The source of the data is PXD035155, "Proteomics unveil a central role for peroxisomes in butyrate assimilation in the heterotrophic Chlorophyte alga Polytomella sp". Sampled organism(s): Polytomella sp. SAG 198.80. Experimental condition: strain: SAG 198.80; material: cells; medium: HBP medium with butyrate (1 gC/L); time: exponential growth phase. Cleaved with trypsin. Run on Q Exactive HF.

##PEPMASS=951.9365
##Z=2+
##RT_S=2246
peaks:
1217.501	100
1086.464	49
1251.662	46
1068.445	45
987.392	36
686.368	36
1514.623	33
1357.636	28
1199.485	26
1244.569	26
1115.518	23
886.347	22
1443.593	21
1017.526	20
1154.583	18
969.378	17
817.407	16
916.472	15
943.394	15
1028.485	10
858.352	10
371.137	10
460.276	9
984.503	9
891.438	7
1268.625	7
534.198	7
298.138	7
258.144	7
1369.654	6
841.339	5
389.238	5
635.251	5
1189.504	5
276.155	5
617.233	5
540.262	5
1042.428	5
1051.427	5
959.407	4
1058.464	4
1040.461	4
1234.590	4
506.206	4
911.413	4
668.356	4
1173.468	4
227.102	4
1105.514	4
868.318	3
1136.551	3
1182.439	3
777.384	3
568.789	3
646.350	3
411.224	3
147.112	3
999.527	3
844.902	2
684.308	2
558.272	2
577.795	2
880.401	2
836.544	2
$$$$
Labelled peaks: y1 +K 147.112 | y2 +E 276.155 | y3 +L 389.238 | y4 +A 460.276 | y6 +PE 686.368 | y7 +M 817.407 | y8 +V 916.472 | y9 +T 1017.526 | y10 +H 1154.583 | y10(2+) 577.795 | y11 +N 1268.625 | b3 +C(pyrocam)LN 371.137 | b4 +Y 534.198 | b5 +T 635.251 | b7 +NH 886.347 | b8 +T 987.392 | b9 +V 1086.464 | b10 +M 1217.501 | b12 +PE 1443.593 | b13 +A 1514.623 | y2-18 258.144 | y6-18 668.356 | y10-18(2+) 568.789 | b5-18 617.233 | b8-18 969.378 | b9-18 1068.445 | b10-18 1199.485 | a4 506.206 | a7 858.352 | a9 1058.464 | a10 1189.504 | int(PE) 227.102 | int(PEA) 298.138 | int(PEAL) 411.224 | int(PEALE) 540.262
Top candidate: C(pyrocam)LNYTNHTVMPEALEK (more likely than not)
Precursor neutral mass: 1901.858 Da